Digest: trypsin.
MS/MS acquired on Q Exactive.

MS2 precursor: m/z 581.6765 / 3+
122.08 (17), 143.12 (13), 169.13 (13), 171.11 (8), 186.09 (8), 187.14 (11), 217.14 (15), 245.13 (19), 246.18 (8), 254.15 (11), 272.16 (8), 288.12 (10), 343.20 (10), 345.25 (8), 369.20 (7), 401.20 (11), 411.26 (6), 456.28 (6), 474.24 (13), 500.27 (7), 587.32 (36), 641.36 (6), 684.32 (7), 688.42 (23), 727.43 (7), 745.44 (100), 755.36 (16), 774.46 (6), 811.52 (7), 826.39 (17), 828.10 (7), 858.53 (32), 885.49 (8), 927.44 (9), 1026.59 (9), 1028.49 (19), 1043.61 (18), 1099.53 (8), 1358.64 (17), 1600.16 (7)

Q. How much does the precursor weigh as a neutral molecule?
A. Subtract 1.00728 from the m/z and multiply the result by 3: 1742.008 Da.

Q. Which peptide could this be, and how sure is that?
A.
1. IMITGALGQIGTELVVK 99%

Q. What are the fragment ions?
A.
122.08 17 unassigned
143.12 13 LG-CO internal
169.13 13 unassigned
171.11 8 LG internal
186.09 8 GQ internal
187.14 11 unassigned
217.14 15 a(2)
245.13 19 b(2)
246.18 8 y(2)
254.15 11 ITG-H2O internal
272.16 8 ITG internal
288.12 10 GTE internal
343.20 10 ITGA internal
345.25 8 y(3)
369.20 7 unassigned
401.20 11 IGTE internal
411.26 6 unassigned
456.28 6 unassigned
474.24 13 unassigned
500.27 7 unassigned
587.32 36 b(6)
641.36 6 unassigned
684.32 7 unassigned
688.42 23 y(6)
727.43 7 y(7)-H2O
745.44 100 y(7)
755.36 16 unassigned
774.46 6 unassigned
811.52 7 unassigned
826.39 17 unassigned
828.10 7 unassigned
858.53 32 y(8)
885.49 8 b(9)
927.44 9 unassigned
1026.59 9 y(10)-NH3
1028.49 19 unassigned
1043.61 18 y(10)
1099.53 8 unassigned
1358.64 17 unassigned
1600.16 7 unassigned

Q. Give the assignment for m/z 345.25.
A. It is y(3) at m/z 345.25: the last 3 residues (VVK), charge 1+.

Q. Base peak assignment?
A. m/z 745.44: y(7), the last 7 residues (GTELVVK), charge 1+.

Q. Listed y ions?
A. y2, y3, y6, y7, y8 and y10.

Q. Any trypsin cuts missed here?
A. Zero missed sites.